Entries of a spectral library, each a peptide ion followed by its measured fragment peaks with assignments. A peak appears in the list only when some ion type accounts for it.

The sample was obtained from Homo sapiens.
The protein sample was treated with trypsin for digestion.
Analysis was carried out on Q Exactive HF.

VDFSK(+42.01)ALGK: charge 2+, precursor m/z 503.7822
* 72.081 ; intensité 100 = immonium V
* 84.081 ; intensité 18 = immonium K-NH3
* 86.097 ; intensité 9 = immonium L/I
* 120.081 ; intensité 66 = immonium F
* 126.091 ; intensité 21 = immonium K(ac)-NH3
* 129.103 ; intensité 10 = y1-H2O
* 130.087 ; intensité 4 = y1-NH3
* 143.118 ; intensité 6 = immonium K(ac)
* 147.113 ; intensité 6 = y1
* 186.124 ; intensité 5 = y2-H2O
* 187.108 ; intensité 33 = a2
* 204.134 ; intensité 23 = y2
* 207.113 ; intensité 5 = int(FS-CO)
* 214.154 ; intensité 2 = int(K(+42.01)A-CO)
* 215.103 ; intensité 29 = b2
* 235.107 ; intensité 12 = int(FS)
* 240.134 ; intensité 3 = int(SK(+42.01)-H2O)
* 242.149 ; intensité 3 = int(K(+42.01)A)
* 258.144 ; intensité 6 = int(SK(+42.01))
* 263.102 ; intensité 4 = int(DF)
* 311.170 ; intensité 4 = int(SK(+42.01)A-H2O)
* 317.218 ; intensité 19 = y3
* 329.182 ; intensité 18 = int(SK(+42.01)A)
* 355.235 ; intensité 5 = int(K(+42.01)AL)
* 387.202 ; intensité 9 = int(FSK(+42.01)-H2O)
* 388.255 ; intensité 22 = y4
* 396.733 ; intensité 4 = y7++
* 405.214 ; intensité 7 = int(FSK(+42.01))
* 442.267 ; intensité 3 = int(SK(+42.01)AL)
* 476.250 ; intensité 8 = int(FSK(+42.01)A)
* 520.239 ; intensité 2 = int(DFSK(+42.01))
* 558.361 ; intensité 16 = y5
* 627.379 ; intensité 2 = y6-H2O
* 645.391 ; intensité 33 = y6
* 792.459 ; intensité 17 = y7
* 907.494 ; intensité 8 = y8
Conf.: secure

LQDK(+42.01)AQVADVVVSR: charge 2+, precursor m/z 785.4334
* 126.092 ; intensité 55 = immonium K(ac)-NH3
* 175.119 ; intensité 34 = y1
* 242.150 ; intensité 48 = b2
* 262.152 ; intensité 26 = y2
* 286.142 ; intensité 36 = int(DK(+42.01))
* 559.358 ; intensité 55 = y5
* 745.418 ; intensité 76 = y7
* 844.489 ; intensité 74 = y8
* 972.547 ; intensité 71 = y9
* 1043.585 ; intensité 100 = y10
* 1328.708 ; intensité 55 = y12
Conf.: secure